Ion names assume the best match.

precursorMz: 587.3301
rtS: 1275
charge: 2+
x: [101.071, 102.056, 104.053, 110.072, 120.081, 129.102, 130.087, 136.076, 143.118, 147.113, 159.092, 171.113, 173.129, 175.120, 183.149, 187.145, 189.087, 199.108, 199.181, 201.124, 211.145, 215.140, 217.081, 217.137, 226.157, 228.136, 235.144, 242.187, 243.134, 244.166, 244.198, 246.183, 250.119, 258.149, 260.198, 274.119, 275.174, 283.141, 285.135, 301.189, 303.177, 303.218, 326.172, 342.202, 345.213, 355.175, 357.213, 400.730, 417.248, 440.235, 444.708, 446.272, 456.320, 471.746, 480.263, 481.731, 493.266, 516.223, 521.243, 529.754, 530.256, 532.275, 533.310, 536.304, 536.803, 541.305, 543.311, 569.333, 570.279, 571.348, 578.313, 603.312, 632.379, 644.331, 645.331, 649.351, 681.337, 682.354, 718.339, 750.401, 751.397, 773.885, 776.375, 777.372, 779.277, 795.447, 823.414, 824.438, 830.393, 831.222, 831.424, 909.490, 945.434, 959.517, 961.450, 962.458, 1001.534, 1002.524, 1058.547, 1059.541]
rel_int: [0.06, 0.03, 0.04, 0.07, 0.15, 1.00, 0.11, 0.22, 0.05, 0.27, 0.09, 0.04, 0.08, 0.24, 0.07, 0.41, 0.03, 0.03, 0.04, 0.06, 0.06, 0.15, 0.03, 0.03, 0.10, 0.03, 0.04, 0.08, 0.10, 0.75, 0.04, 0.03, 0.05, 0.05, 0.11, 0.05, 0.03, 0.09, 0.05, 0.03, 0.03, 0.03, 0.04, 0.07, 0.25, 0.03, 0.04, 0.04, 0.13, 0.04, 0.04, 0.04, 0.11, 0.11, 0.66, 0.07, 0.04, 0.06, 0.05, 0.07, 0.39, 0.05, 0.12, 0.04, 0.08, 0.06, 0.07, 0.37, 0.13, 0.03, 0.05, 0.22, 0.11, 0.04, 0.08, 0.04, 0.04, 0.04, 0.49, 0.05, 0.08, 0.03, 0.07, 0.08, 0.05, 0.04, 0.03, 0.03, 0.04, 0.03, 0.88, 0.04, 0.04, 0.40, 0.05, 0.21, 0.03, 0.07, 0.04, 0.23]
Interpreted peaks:
mz,ion
831.424,y(7)
480.263,y(8)(2+)
718.339,y(6)
187.145,a(2)
959.517,y(8)
175.120,y(1)
603.312,y(5)
215.140,b(2)
417.248,y(3)
456.320,b(4)
471.746,y(8)-NH3(2+)
536.803,y(9)(2+)
532.275,y(4)
357.213,int KLD
571.348,b(5)
102.056,Imm-E
Match: TLKLDADLER, 99%
Modifications: none; Chemical formula: C50H88N14O18; Calculated mass: 1172.6401 Da; Share of listed intensity explained: 34%; Backbone bonds with an ion: 8 of 9; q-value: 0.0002; Species: Methanococcus maripaludis

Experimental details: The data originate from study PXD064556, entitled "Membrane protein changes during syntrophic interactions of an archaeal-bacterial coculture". The study covers Nitratidesulfovibrio vulgaris str. Hildenborough and Methanococcus maripaludis S2. The sample: treatment: monoculture; material: whole cells; medium: CCMA medium, anaerobic, 37 °C; time: stationary phase. Digested with trypsin. Fragment spectra were generated by HCD and measured on Orbitrap Exploris 480.